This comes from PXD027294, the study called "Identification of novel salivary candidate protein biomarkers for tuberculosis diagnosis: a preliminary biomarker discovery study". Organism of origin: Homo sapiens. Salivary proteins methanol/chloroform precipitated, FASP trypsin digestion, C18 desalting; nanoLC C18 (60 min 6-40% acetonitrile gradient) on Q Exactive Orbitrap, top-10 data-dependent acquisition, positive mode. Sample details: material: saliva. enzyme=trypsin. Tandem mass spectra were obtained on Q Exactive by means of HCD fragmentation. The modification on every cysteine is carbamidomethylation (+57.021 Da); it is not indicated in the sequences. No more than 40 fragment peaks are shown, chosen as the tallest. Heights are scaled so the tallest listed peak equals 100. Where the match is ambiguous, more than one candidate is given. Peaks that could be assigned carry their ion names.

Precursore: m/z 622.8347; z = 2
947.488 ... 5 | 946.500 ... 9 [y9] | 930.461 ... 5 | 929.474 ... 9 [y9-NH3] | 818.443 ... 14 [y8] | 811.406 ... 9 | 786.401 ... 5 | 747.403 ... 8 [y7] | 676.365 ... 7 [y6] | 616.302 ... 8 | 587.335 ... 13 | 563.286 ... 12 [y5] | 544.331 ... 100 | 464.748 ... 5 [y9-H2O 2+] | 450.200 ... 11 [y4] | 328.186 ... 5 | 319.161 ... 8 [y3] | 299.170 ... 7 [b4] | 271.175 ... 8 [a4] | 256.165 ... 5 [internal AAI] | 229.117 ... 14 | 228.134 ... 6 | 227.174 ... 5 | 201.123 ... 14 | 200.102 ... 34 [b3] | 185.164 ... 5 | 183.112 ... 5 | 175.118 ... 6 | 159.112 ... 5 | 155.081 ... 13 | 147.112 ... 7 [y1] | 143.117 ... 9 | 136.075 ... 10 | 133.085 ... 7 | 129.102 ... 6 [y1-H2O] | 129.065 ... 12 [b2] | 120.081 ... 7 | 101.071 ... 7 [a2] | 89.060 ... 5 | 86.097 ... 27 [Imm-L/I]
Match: GAAVQAAILMGDK [0.99]
Mods: none
Formula: C53H93N15O17S
Calculated mass: 1243.6595 Da
Intensity explained: 43%
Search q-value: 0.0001
Measured neutral mass: 1243.655 Da
Stretches of unproven order: G1-A2, G11-D12